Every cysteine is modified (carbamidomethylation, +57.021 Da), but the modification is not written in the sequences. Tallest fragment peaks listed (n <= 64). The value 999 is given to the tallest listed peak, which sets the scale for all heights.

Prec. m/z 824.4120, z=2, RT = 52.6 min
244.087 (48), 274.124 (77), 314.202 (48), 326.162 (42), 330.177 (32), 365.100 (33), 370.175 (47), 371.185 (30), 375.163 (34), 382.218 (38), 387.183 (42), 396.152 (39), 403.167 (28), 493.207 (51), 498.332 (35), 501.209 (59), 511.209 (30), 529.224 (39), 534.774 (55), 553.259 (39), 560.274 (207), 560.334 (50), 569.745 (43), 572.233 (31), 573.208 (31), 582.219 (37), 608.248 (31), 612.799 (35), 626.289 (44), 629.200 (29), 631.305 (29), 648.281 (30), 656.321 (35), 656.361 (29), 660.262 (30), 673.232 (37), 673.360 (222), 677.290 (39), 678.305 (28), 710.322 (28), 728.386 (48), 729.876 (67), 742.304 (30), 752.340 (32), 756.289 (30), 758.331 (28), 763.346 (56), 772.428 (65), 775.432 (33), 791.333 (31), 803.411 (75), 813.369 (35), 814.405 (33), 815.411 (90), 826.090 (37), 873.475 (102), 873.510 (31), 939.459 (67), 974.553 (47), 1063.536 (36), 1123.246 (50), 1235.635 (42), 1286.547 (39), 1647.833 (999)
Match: LNEGDFVTVIGGNGAGK - fairly confident
PTMs: none
Chemical formula: C71H114N20O25
Calculated monoisotopic mass: 1646.8264 Da
Bond coverage: 5 of 16
Observed mass: 1646.809 Da
Order not shown by the fragments: L1-D5, F6-V7, G11-K17
Ion assignments:
ion	m/z
b5-H2O	511.209
b5	529.224
y7	560.274
y8	673.360
b7-NH3	758.331
y9	772.428
precursor-H2O²⁺	815.411
y10	873.475
precursor	1647.833

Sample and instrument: The digest was prepared with trypsin.